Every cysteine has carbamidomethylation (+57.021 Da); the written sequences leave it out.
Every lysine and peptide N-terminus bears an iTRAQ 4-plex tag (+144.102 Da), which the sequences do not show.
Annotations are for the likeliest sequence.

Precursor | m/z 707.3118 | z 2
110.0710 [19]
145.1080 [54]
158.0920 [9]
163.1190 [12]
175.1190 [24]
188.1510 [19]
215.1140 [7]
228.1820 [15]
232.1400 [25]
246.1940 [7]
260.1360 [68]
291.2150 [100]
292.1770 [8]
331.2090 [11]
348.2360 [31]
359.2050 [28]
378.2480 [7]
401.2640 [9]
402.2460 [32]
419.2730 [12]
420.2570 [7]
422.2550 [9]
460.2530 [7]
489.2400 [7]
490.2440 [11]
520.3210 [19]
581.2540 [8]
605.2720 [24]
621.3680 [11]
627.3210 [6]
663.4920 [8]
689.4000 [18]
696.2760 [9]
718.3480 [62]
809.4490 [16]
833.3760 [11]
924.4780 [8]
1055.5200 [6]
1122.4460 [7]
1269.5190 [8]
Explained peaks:
intact tag: 145.1080
y1-17: 158.0920
y1: 175.1190
y2-17: 215.1140
y2: 232.1400
b1: 292.1770
y5: 489.2400
b3: 581.2540
b4: 696.2760
y7: 718.3480
y8: 833.3760
y10: 1122.4460
Best match: FCEN[+0.9840]TQAGEGR (confidence 0.99)
PTMs: deamidation on N4
Elemental formula: C54[13C]3H88N17[15N]O22S
Precursor error: -1.5 ppm
Share of listed intensity explained: 31%
Cleavages seen: 6 of 10
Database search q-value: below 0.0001
Protein match: Golgi apparatus protein 1 (Glg1, Q61543)
Protein positions: 319-329
Neutral mass: 1412.609 Da
Order not fixed by the main ion series: C2-E3, T5-Q6, A7-E9

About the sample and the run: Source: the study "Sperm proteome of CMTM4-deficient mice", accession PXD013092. This sample is of Mus musculus origin. Conditions of this sample: material: sperm; itraq mix: Cmtm4 knockout and wild type. Peptides were generated by digestion with trypsin. MS used: Q Exactive.